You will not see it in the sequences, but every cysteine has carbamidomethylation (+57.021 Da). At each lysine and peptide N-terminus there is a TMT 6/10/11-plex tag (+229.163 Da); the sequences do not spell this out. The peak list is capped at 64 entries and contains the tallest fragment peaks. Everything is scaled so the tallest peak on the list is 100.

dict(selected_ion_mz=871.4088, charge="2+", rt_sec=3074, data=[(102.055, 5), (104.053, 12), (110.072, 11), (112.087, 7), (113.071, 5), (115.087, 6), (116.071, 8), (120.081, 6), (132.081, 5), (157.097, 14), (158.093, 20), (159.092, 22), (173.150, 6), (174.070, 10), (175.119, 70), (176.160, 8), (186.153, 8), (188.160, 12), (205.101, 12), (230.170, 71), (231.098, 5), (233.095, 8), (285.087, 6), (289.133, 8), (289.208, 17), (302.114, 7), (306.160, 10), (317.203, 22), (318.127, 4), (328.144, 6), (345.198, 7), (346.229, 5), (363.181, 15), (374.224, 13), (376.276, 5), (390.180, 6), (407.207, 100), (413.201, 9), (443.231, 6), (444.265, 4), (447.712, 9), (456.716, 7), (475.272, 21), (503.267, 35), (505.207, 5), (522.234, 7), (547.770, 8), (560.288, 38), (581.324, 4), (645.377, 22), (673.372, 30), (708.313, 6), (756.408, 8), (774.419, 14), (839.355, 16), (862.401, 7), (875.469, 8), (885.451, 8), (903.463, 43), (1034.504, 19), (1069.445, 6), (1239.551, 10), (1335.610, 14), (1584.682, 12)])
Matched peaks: [(175.119, "y1 +R"), (306.160, "y2 +M"), (407.207, "y3 +T"), (522.234, "y4 +D"), (708.313, "y5 +W"), (839.355, "y6 +M"), (1069.445, "y8 +TE"), (1239.551, "y10 +GI"), (317.203, "b1 +S"), (374.224, "b2 +G"), (503.267, "b3 +E"), (560.288, "b4 +G"), (673.372, "b5 +I"), (774.419, "b6 +T"), (903.463, "b7 +E"), (1034.504, "b8 +M"), (1335.610, "b10 +WD"), (158.093, "y1-NH3"), (289.133, "y2-NH3"), (390.180, "y3-NH3"), (505.207, "y4-NH3"), (756.408, "b6-H2O"), (885.451, "b7-H2O"), (289.208, "a1"), (346.229, "a2"), (475.272, "a3"), (645.377, "a5"), (875.469, "a7"), (862.401, "prec-H2O 2+"), (205.101, "internal TM-CO"), (231.098, "internal TE"), (233.095, "internal TM"), (302.114, "internal WD"), (318.127, "internal MW"), (102.055, "imm(E)"), (104.053, "imm(M)"), (112.087, "imm(R-NH3)"), (159.092, "imm(W)"), (230.170, "tag ion")]
Call: SGEGITEMWDTMR
ID confidence: 0.99
Elemental formula: C70[13C]4H117N18[15N]O25S2
Matched intensity: 79%
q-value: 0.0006
Protein's organism: Mus musculus
Precursor neutral mass: 1740.803 Da
Order not shown by the fragments: none

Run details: Sample origin: Mus musculus. Experimental condition: strain: C57BL/6 background; material: tibialis anterior muscle; health: mixed: healthy and Duchenne muscular dystrophy models; multiplexed genotypes: wild type, mdx, mdx52 (3 mice each); fraction: IEF fraction 23. Digest: trypsin. For these measurements the instrument was Q Exactive and fragmentation was done by HCD.